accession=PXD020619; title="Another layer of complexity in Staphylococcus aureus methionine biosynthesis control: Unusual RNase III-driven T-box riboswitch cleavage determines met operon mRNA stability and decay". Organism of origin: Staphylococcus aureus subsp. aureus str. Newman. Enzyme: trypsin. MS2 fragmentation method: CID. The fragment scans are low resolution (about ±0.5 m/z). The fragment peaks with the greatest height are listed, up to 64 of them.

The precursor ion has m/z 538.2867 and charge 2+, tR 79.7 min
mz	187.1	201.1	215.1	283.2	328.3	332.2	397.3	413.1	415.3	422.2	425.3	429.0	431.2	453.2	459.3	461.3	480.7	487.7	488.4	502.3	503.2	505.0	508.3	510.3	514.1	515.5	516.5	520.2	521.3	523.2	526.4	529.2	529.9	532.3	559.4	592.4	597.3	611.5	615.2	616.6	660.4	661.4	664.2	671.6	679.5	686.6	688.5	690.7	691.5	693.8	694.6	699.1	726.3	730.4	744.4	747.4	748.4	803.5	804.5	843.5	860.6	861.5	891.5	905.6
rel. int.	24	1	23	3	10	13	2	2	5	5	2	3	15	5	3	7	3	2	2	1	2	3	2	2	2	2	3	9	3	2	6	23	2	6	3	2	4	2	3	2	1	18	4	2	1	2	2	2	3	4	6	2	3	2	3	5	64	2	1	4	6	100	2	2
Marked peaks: y2 +FR[+10.0083] at 332.2; y3 +E at 461.3; y4 +A at 532.3; y5 +E at 661.4; y6 +S at 748.4; y7 +L at 861.5; y7²⁺ at 431.2; b2 +TL at 215.1; b3 +L at 328.3; b4 +S at 415.3; b6 +EA at 615.2; b7 +E at 744.4; y7-H2O at 843.5; b4-H2O at 397.3; b5-H2O at 526.4; b6-H2O at 597.3; b7-H2O at 726.3; a2 at 187.1; prec-H2O²⁺ at 529.2
Ranked matches:
#1 TLLSEAEFR[+10.0083] (confident, 99%)
PTMs: a heavy SILAC label on R9
Formula: C41[13C]6H76N8[15N]4O16
Mass error: +0.3 ppm
Explained intensity: 74%
Bond coverage: 6 of 8
Precursor neutral mass: 1074.559 Da